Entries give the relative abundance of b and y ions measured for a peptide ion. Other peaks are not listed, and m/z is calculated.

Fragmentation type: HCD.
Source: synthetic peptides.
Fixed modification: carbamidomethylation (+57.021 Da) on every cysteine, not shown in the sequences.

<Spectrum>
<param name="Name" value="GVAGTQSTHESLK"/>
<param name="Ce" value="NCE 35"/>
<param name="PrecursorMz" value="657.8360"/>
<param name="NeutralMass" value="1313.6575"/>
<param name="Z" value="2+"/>
<productMz>147.113 157.097 228.134 260.197 285.156 347.229 514.262 515.762 544.273 579.791 613.330 629.325 714.378 801.410 929.469 1030.516 1087.538 1158.575</productMz>
<i>40 64 17 12 13 21 10 19 61 100 36 19 27 81 43 28 54 47</i>
<label>"y1" "b2" "b3" "y2" "b4" "y3" "b6" "y9²⁺" "y10²⁺" "y11²⁺" "y5" "y12²⁺" "y6" "y7" "y8" "y9" "y10" "y11"</label>
</Spectrum>

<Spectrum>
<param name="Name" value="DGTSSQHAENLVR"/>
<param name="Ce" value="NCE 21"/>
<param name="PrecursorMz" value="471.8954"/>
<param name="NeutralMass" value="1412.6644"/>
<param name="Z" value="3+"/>
<productMz>173.056 175.119 274.103 274.187 351.201 357.146 361.135 387.271 392.665 419.730 457.186 483.759 501.314 527.275 570.791 621.315 630.357 649.826 701.394 838.453</productMz>
<i>16 2 11 3 1 1 1 2 1 8 1 5 6 39 100 52 6 17 6 2</i>
<label>"b2" "y1" "b3" "y2" "y6²⁺" "b7²⁺" "b4" "y3" "b8²⁺" "y7²⁺" "b9²⁺" "y8²⁺" "y4" "y9²⁺" "y10²⁺" "y11²⁺" "y5" "y12²⁺" "y6" "y7"</label>
</Spectrum>

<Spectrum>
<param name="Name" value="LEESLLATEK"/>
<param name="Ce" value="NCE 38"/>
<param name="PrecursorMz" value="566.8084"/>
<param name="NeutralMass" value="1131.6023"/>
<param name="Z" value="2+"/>
<productMz>147.113 243.134 276.155 372.177 377.203 448.240 459.209 561.324 572.293 674.408 761.440 890.483 1019.526</productMz>
<i>36 100 23 8 82 93 9 60 4 22 44 66 26</i>
<label>"y1" "b2" "y2" "b3" "y3" "y4" "b4" "y5" "b5" "y6" "y7" "y8" "y9"</label>
</Spectrum>

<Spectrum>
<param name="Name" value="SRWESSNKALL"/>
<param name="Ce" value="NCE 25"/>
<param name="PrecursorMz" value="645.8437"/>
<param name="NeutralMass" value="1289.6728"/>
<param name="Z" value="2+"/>
<productMz>132.102 244.140 245.186 316.223 424.188 430.220 444.318 488.236 523.754 559.262 580.296 732.425 733.326 847.369 975.464 1046.501</productMz>
<i>1 4 6 2 1 1 2 12 72 9 100 2 6 12 15 10</i>
<label>"y1" "b2" "y2" "y3" "b7²⁺" "b3" "y4" "b8²⁺" "b9²⁺" "b4" "b10²⁺" "y7" "b6" "b7" "b8" "b9"</label>
</Spectrum>

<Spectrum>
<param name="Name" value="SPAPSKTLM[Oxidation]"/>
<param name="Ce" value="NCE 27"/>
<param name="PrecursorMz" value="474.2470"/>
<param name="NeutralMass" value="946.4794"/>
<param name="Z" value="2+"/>
<productMz>166.053 185.092 256.129 279.137 346.686 353.182 380.185 382.205 430.731 508.280 595.312 669.357 692.365 763.402 782.441 860.455</productMz>
<i>17 39 36 2 26 1 1 10 24 2 9 1 100 38 5 1</i>
<label>"y1" "b2" "b3" "y2" "y6²⁺" "b4" "y3" "y7²⁺" "y8²⁺" "y4" "y5" "b7" "y6" "y7" "b8" "y8"</label>
</Spectrum>

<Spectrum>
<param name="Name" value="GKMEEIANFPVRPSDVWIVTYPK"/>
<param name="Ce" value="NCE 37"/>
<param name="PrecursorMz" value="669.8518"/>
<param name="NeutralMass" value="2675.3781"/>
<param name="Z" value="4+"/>
<productMz>147.113 186.124 244.166 317.164 407.229 446.207 508.277 510.745 575.249 607.345 688.333 720.429 759.371 828.959 836.412 873.413 885.946 906.508 978.985 1020.482</productMz>
<i>15 13 100 5 21 4 22 2 12 40 10 27 6 15 20 9 9 7 2 4</i>
<label>"y1" "b2" "y2" "b3" "y3" "b4" "y4" "b9²⁺" "b5" "y5" "b6" "y6" "b7" "y14²⁺" "b15²⁺" "b8" "b16²⁺" "y7" "b17²⁺" "b9"</label>
</Spectrum>

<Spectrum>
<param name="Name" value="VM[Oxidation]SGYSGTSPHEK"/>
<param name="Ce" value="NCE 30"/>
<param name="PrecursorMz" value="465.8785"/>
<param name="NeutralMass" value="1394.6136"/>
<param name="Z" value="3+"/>
<productMz>147.113 207.111 247.111 255.637 276.155 299.153 334.143 349.677 378.188 391.165 413.214 421.704 503.235 510.267 531.746 554.228 575.262 597.299 641.260 648.780 698.347 755.368 842.400 1005.464 1062.485 1149.517</productMz>
<i>18 2 42 21 19 15 5 3 8 20 50 14 9 100 3 15 13 51 2 10 28 68 75 9 10 2</i>
<label>"y1" "y3²⁺" "b2" "y4²⁺" "y2" "y5²⁺" "b3" "y6²⁺" "y7²⁺" "b4" "y3" "y8²⁺" "y9²⁺" "y4" "y10²⁺" "b5" "y11²⁺" "y5" "b6" "y12²⁺" "y6" "y7" "y8" "y9" "y10" "y11"</label>
</Spectrum>

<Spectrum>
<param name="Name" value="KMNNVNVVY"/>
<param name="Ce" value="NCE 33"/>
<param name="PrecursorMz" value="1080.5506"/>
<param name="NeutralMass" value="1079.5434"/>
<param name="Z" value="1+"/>
<productMz>182.081 374.186 488.229 494.261 587.297 701.340 800.408 899.477</productMz>
<i>13 23 22 9 93 53 100 58</i>
<label>"y1" "b3" "b4" "y4" "b5" "b6" "b7" "b8"</label>
</Spectrum>

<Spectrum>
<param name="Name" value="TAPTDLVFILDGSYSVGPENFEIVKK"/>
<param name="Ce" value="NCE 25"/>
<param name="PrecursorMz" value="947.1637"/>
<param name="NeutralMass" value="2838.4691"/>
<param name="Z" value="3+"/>
<productMz>147.113 173.092 270.145 275.208 371.193 374.276 439.261 486.219 487.360 552.308 580.819 599.304 616.403 630.353 673.869 698.372 755.401 763.471 798.917 827.428 845.440 877.514 884.941 941.483 958.524 998.025 1071.560 1103.609 1121.094 1160.631 1177.636 1235.149 1259.699 1285.673 1334.199 1346.731 1509.795 1596.827 1653.848 1768.875 1881.959</productMz>
<i>4 38 2 7 2 6 1 3 4 10 23 10 2 6 5 11 5 2 3 20 3 3 28 47 4 36 100 16 49 34 15 24 6 15 63 7 2 1 3 1 2</i>
<label>"y1" "b2" "b3" "y2" "b4" "y3" "y7²⁺" "b5" "y4" "y9²⁺" "y10²⁺" "b6" "y5" "y11²⁺" "y12²⁺" "b7" "y13²⁺" "y6" "y14²⁺" "y15²⁺" "b8" "y7" "y16²⁺" "y17²⁺" "b9" "y18²⁺" "y19²⁺" "y9" "y20²⁺" "y10" "y21²⁺" "y22²⁺" "y11" "y23²⁺" "y24²⁺" "y12" "y13" "y14" "y15" "y16" "y17"</label>
</Spectrum>

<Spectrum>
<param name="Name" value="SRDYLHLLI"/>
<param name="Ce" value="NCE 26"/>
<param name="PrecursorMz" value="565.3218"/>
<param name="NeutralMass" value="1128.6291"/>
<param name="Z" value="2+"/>
<productMz>132.102 244.140 245.186 358.270 359.167 386.690 443.233 495.329 499.775 522.231 635.315 772.374 885.458 998.542</productMz>
<i>1 1 9 2 1 75 100 3 63 1 11 23 13 1</i>
<label>"y1" "b2" "y2" "y3" "b3" "b6²⁺" "b7²⁺" "y4" "b8²⁺" "b4" "b5" "b6" "b7" "b8"</label>
</Spectrum>

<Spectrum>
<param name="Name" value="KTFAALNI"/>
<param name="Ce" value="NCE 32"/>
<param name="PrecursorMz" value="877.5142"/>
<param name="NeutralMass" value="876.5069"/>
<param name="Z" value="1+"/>
<productMz>132.102 230.150 246.145 377.218 448.255 519.293 632.377 648.372 746.420 749.419</productMz>
<i>1 12 20 12 35 87 100 5 26 2</i>
<label>"y1" "b2" "y2" "b3" "b4" "b5" "b6" "y6" "b7" "y7"</label>
</Spectrum>

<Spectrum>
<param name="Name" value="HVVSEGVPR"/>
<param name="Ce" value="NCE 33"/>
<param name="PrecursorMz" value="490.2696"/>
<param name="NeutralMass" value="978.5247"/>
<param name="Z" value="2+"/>
<productMz>175.119 237.135 272.172 336.203 428.262 557.304 609.299 644.336 743.405 842.473</productMz>
<i>5 39 7 4 12 4 2 24 100 31</i>
<label>"y1" "b2" "y2" "b3" "y4" "y5" "b6" "y6" "y7" "y8"</label>
</Spectrum>

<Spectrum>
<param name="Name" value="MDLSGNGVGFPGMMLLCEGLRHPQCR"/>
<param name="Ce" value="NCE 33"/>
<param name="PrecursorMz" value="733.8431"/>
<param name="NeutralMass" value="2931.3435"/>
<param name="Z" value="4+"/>
<productMz>175.119 247.075 360.159 438.205 447.191 504.212 512.267 513.594 560.261 576.788 618.255 652.313 656.804 675.277 697.320 701.335 713.346 720.342 769.888 774.345 831.367 835.408 853.421 900.928 929.439 934.442 977.965 1023.526 1051.499 1080.010 1129.544 1158.055</productMz>
<i>7 28 8 1 3 1 6 1 6 4 1 51 16 6 4 5 23 1 26 2 4 27 1 12 29 2 100 2 7 33 3 2</i>
<label>"y1" "b2" "b3" "y10³⁺" "b4" "b5" "y8²⁺" "y12³⁺" "y4" "y9²⁺" "b6" "y16³⁺" "y10²⁺" "b7" "y5" "y17³⁺" "y11²⁺" "y18³⁺" "y12²⁺" "b8" "b9" "y13²⁺" "y6" "y14²⁺" "y15²⁺" "y25³⁺" "y16²⁺" "y8" "y17²⁺" "y18²⁺" "y19²⁺" "y20²⁺"</label>
</Spectrum>